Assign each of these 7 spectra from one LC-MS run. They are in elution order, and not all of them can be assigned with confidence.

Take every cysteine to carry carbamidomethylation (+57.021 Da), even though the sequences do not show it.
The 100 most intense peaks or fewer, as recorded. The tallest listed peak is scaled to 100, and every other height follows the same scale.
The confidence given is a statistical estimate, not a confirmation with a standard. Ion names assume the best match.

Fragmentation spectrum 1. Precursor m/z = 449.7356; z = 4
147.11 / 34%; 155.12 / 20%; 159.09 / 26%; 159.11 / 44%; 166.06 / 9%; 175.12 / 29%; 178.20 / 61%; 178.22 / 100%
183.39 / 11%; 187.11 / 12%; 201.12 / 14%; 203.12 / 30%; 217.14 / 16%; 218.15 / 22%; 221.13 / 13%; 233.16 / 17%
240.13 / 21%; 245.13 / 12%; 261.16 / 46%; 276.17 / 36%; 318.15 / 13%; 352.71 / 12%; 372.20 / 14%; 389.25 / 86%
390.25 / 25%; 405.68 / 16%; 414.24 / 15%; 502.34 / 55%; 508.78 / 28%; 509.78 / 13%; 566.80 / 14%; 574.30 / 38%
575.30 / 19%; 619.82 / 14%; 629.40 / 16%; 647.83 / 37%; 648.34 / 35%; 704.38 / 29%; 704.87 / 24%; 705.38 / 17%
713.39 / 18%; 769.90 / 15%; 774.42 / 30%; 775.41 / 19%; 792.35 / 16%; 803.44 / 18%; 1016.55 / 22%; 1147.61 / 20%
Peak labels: 147.11 = y1 +K, 218.15 = y2 +A, 774.42 = y7, 1016.55 = y8 +K[GG], 508.78 = y8^2+, 1147.61 = y9 +M, 574.30 = y9^2+, 647.83 = y10^2+ +F, 704.38 = y11^2+ +L, 769.90 = y12^2+ +M, 201.12 = y2-NH3, 240.13 = b3-H2O, 318.15 = int SVM, 648.34 = y10^2+ iso1, 704.87 = y11^2+ iso1, 705.38 = y11^2+ iso2
What it could be:
  ASVMLFMK[GG]GNKQEAK (fairly high)
Order not shown by the fragments: A1-V3, G9-E13

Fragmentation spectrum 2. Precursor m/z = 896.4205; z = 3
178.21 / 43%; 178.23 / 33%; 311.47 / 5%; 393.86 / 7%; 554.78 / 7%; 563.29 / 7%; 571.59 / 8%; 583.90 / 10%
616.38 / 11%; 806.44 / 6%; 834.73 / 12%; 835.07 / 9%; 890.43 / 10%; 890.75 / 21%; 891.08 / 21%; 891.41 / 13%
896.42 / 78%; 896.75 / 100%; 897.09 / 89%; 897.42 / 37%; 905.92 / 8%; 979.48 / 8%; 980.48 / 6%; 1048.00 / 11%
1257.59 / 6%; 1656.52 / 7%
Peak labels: 616.38 = y5, 563.29 = y9^2+, 905.92 = y14^2+, 979.48 = y15^2+ +F, 1048.00 = y16^2+ +H, 554.78 = y9-NH3^2+, 890.43 = precursor-H2O^3+, 890.75 = precursor-NH3^3+, 896.42 = precursor^3+, 891.08 = precursor-NH3^3+ iso1, 891.41 = precursor-NH3^3+ iso2, 896.75 = precursor^3+ iso1, 897.09 = precursor^3+ iso2, 897.42 = precursor^3+ iso3
What it could be:
  ADKDYHFK[GG]VDNDENEHQLSLR (fairly high)
Order not shown by the fragments: A1-Y5, K8-D12, E13-H16, Q17-R21

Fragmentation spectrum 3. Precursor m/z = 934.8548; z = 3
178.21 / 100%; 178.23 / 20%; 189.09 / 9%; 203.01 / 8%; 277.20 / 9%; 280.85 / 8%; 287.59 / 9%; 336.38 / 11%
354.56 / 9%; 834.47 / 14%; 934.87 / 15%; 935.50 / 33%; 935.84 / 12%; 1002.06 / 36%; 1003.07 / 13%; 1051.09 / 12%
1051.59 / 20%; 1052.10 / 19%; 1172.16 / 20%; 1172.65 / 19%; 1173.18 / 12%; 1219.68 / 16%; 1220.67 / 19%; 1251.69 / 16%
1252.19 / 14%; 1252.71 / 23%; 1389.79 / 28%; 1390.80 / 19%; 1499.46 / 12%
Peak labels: 1219.68 = y11, 1389.79 = y13 +GL, 1051.09 = y20^2+, 1172.16 = y21^2+ +K[GG], 189.09 = b2 +TS, 1051.59 = y20^2+ iso1, 1390.80 = y13 iso1
What it could be:
  TSLSAK[GG]VNNASLIGLGYTQTLRPGVK (low)

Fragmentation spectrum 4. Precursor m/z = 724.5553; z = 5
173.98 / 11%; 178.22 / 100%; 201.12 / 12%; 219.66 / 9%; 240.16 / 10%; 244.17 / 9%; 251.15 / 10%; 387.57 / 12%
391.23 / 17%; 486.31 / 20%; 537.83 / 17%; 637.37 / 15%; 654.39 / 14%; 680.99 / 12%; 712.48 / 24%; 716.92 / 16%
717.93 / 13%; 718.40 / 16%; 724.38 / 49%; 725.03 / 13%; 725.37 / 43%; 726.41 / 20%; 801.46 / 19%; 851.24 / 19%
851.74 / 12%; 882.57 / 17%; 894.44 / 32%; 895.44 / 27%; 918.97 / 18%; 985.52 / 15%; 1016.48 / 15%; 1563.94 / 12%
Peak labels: 391.23 = y3 +PFK, 1016.48 = y17^2+, 654.39 = b5, 801.46 = b6 +F, 637.37 = b5-NH3, 985.52 = b8-NH3
What it could be:
  NK[GG]ALLFSNNTQELHPDPFQTEDPFKSDPFK (low)

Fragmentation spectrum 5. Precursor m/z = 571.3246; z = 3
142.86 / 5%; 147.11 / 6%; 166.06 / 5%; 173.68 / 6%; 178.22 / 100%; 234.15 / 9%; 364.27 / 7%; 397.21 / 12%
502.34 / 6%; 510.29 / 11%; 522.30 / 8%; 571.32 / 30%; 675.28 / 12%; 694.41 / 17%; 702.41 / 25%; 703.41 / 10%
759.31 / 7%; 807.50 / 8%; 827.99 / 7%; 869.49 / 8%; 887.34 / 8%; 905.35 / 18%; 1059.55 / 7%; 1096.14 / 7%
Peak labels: 147.11 = y1 +K, 502.34 = y3 +K[GG]L, 702.41 = y5 +AE, 1059.55 = y8 +DEL, 522.30 = b5-H2O, 571.32 = precursor^3+, 703.41 = y5 iso1
What it could be:
  QAVQILDELAEK[GG]LK (fairly high)
Order not shown by the fragments: Q1-L6, D7-L9, A10-E11, K12-L13
Probable co-eluting peptide: AHMGMFTELAILYSK (3+), giving 234.15 = y2, 397.21 = y3, 510.29 = y4, 675.28 = b6, 694.41 = y6, 807.50 = y7

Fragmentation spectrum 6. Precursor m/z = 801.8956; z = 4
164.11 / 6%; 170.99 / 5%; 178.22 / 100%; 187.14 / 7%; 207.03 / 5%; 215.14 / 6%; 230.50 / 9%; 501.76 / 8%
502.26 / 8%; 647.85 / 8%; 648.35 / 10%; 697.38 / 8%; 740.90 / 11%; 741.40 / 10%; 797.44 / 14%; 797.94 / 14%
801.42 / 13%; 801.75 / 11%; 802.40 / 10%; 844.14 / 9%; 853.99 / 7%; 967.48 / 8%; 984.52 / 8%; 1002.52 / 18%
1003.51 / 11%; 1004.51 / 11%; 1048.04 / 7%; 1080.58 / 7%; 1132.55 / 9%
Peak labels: 647.85 = y11^2+, 697.38 = y12^2+ +V, 740.90 = y13^2+ +S, 797.44 = y14^2+ +L, 853.99 = y15^2+ +I, 502.26 = b5, 215.14 = a2, 648.35 = y11^2+ iso1, 741.40 = y13^2+ iso1, 797.94 = y14^2+ iso1
What it could be:
  EIASTLMESEM[Oxidation]MEILSVLAK[GG]GDHSPVTR (very low)
  EIASTLM[Oxidation]ESEMMEILSVLAK[GG]GDHSPVTR (very low)
  EIASTLMESEMM[Oxidation]EILSVLAK[GG]GDHSPVTR (very low)

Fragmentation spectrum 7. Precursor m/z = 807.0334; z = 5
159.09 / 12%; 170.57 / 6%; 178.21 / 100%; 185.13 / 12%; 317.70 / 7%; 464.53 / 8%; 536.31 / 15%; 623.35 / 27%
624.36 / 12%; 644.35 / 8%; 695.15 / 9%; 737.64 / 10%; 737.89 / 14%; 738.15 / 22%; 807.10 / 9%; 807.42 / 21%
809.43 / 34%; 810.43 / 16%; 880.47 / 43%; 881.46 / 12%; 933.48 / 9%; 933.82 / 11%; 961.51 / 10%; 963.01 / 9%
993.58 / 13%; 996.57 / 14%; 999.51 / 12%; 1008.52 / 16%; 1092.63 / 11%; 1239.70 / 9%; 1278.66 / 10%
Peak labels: 536.31 = y4, 623.35 = y5 +S, 809.43 = y6 +W, 880.47 = y7 +A, 1008.52 = y8 +Q, 185.13 = b2 +LA, 996.57 = b9, 993.58 = b18-H2O^2+, 159.09 = imm(W), 624.36 = y5 iso1, 810.43 = y6 iso1
What it could be:
  LALTLRPCAPILGAK[GG]VQSYEKEEDLLQAWSTFIR (very low)
  LALTLRPCAPILGAKVQSYEK[GG]EEDLLQAWSTFIR (very low)

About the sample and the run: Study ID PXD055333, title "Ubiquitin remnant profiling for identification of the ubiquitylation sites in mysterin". The sample under study is from Homo sapiens. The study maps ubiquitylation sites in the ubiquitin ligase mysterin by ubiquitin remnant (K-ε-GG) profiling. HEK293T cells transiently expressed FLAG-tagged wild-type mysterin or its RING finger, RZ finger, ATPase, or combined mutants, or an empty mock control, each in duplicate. Conditions of this sample: strain: HEK293T; material: cells; genotype: mysterin RING finger mutant (H4014N) overexpression; extract: K-ε-GG ubiquitin remnant peptide enrichment. The proteins were cleaved with trypsin. Mass spectrometer: Orbitrap Fusion Lumos. Fragmentation method: HCD.